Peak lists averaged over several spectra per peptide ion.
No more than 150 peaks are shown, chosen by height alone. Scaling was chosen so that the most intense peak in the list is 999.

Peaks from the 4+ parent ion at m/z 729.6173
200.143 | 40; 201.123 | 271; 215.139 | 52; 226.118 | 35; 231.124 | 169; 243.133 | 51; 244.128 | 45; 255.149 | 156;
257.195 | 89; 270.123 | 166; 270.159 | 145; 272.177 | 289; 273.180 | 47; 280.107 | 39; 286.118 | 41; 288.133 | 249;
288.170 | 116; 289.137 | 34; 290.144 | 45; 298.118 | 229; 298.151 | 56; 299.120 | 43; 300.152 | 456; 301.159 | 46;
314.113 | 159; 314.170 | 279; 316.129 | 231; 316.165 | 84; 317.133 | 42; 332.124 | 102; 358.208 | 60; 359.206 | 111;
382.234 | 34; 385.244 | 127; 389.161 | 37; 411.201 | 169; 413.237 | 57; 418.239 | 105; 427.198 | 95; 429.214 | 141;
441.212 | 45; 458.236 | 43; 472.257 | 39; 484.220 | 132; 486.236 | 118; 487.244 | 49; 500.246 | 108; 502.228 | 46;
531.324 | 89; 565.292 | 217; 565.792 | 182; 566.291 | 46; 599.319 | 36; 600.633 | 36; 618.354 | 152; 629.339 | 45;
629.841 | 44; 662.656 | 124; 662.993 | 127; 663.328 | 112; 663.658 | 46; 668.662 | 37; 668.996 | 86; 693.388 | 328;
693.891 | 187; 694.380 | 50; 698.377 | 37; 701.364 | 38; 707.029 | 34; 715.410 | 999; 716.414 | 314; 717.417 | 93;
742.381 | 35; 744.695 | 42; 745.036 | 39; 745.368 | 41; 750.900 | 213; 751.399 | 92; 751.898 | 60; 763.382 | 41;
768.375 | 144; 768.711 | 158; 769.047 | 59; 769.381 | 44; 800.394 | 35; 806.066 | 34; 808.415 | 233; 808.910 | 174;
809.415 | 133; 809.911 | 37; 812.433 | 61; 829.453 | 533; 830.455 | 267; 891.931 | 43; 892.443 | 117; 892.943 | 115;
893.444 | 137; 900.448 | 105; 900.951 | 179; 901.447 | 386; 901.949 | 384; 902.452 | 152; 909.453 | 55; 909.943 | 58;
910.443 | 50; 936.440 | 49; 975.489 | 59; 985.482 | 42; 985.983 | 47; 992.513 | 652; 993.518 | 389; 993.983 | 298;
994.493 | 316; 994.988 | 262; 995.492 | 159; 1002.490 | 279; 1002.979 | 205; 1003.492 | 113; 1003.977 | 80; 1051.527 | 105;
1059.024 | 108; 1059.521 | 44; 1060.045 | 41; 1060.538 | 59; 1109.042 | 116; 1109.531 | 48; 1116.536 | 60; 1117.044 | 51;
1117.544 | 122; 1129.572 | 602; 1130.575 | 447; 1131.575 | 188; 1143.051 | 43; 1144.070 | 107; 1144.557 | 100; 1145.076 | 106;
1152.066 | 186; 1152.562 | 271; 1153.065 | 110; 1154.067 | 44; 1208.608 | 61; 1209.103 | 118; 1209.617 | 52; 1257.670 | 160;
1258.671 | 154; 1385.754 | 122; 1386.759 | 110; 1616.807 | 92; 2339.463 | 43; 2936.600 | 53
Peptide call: ALEWLADIW(ox)WDDKKHYNPSLKDR
Assignment confidence: 80%
Also possible: ALEWLADIWW(ox)DDKKHYNPSLKDR (confidence 20%)
The doubt is over which residue is modified.
Marked peaks (first sequence):
- 290.144: y2
- 418.239: y3
- 531.324: y4
- 618.354: y5
- 715.410: y6
- 358.208: y6^2
- 829.453: y7
- 992.513: y8
- 1129.572: y9
- 565.292: y9^2
- 1257.670: y10
- 629.339: y10^2
- 1385.754: y11
- 693.388: y11^2
- 750.900: y12^2
- 808.415: y13^2
- 901.447: y14^2
- 1002.490: y15^2
- 668.662: y15^3
- 1059.024: y16^2
- 1116.536: y17^2
- 744.695: y17^3
- 1152.066: y18^2
- 768.375: y18^3
- 1208.608: y19^2
- 806.066: y19^3
- 314.170: b3
- 500.246: b4
- 698.377: y6-NH3
- 812.433: y7-NH3
- 975.489: y8-NH3
- 742.381: y12-NH3^2
- 892.443: y14-H2O^2
- 993.983: y15-NH3^2
- 1143.051: y18-H2O^2
- 472.257: a4
- 201.123: internal SL
- 215.139: internal LE-CO
- 243.133: internal LE
- 244.128: internal DK
- 257.195: internal KK
- 288.133: internal EW-CO
- 288.170: internal IW(ox)-CO
- 298.118: internal EW-H2O
- 300.152: internal LAD
- 316.129: internal EW
- 316.165: internal IW(ox)
- 389.161: internal W(ox)W
- 411.201: internal LEW-H2O
- 413.237: internal LADI
- 429.214: internal LEW
- 486.236: internal WLAD
- 487.244: internal DDKK
- 502.228: internal ADIW(ox)
- 289.137: internal EW-CO 13C
- 299.120: internal EW-H2O 13C
- 301.159: internal LAD 13C
- 317.133: internal EW 13C
- 565.792: y9^2 13C
- 566.291: y9^2 13C2
- 629.841: y10^2 13C
- 668.996: y15^3 13C
- 693.891: y11^2 13C
- 716.414: y6 13C
- 717.417: y6 13C2
- 745.036: y17^3 13C
- 745.368: y17^3 13C2
- 751.399: y12^2 13C
- 751.898: y12^2 13C2
- 768.711: y18^3 13C
- 769.047: y18^3 13C2
- 769.381: y18^3 13C3
- 808.910: y13^2 13C
- 809.415: y13^2 13C2
- 809.911: y13^2 13C3
- 830.455: y7 13C
- 892.943: y14-H2O^2 13C
- 893.444: y14-H2O^2 13C2
- 901.949: y14^2 13C
- 902.452: y14^2 13C2
- 993.518: y8 13C
- 994.493: y15-NH3^2 13C
- 994.988: y15-NH3^2 13C2
- 995.492: y15-NH3^2 13C3
- 1002.979: y15^2 13C
- 1003.492: y15^2 13C2
- 1059.521: y16^2 13C
- 1117.044: y17^2 13C
- 1117.544: y17^2 13C2
- 1130.575: y9 13C
- 1131.575: y9 13C2
- 1152.562: y18^2 13C
- 1153.065: y18^2 13C2
- 1209.103: y19^2 13C
- 1209.617: y19^2 13C2
- 1258.671: y10 13C
- 1386.759: y11 13C

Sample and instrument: Fragmented using HCD.